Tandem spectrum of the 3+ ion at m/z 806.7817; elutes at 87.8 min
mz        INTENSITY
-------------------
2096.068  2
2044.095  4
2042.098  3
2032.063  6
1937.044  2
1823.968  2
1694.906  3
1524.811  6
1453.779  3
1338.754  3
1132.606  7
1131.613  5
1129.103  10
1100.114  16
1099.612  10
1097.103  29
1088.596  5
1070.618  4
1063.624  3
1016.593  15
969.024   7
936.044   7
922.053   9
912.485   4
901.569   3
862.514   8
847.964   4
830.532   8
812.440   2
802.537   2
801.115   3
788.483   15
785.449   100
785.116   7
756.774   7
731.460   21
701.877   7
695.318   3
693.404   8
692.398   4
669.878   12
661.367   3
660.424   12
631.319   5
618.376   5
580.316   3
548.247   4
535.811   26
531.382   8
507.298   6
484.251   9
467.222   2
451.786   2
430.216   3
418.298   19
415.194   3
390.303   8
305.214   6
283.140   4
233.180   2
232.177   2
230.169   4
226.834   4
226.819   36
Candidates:
1) (tmtpro)-IIEAVADQFK(tmtpro)FPM(ox)ER: very high, 99%
Mods: a TMTpro tag on the N-terminus, a TMTpro tag on K10 and oxidation on M13; Explained intensity: 51%; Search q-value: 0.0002; Protein match: Beta-ketoacyl-[acyl-carrier-protein] synthase III (fabH, A0A150WE27); Protein positions: 264-278; Neutral mass: 2417.323 Da; Stretches of unproven order: Q8-K10, P12-R15
Fragment assignments: {"548.25": "y4", "695.32": "y5 +F", "701.88": "y8^2 +QFK(tmtpro)", "418.30": "b1 +(tmtpro)-I", "531.38": "b2 +I", "660.42": "b3 +E", "731.46": "b4 +A", "830.53": "b5 +V", "901.57": "b6 +A", "1016.59": "b7 +D", "862.51": "b10^2 +QFK(tmtpro)", "936.04": "b11^2 +F", "484.25": "y4-CH4SO", "631.32": "y5-CH4SO", "1063.62": "y6-CH4SO", "1338.75": "y8-CH4SO", "669.88": "y8-CH4SO^2", "1453.78": "y9-CH4SO", "1524.81": "y10-CH4SO", "1694.91": "y12-CH4SO", "1823.97": "y13-CH4SO", "1937.04": "y14-CH4SO", "390.30": "a1", "802.54": "a5", "785.45": "p-CH4SO^3", "305.21": "intact tag"}

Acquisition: Sample origin: Bdellovibrio bacteriovorus HD100. Experimental condition: strain: HD100 and K-12 MG1655; material: cell pellet; genotype: wild type; medium: Ca/HEPES buffer. The digest was prepared with trypsin. Recorded on Orbitrap Fusion Lumos.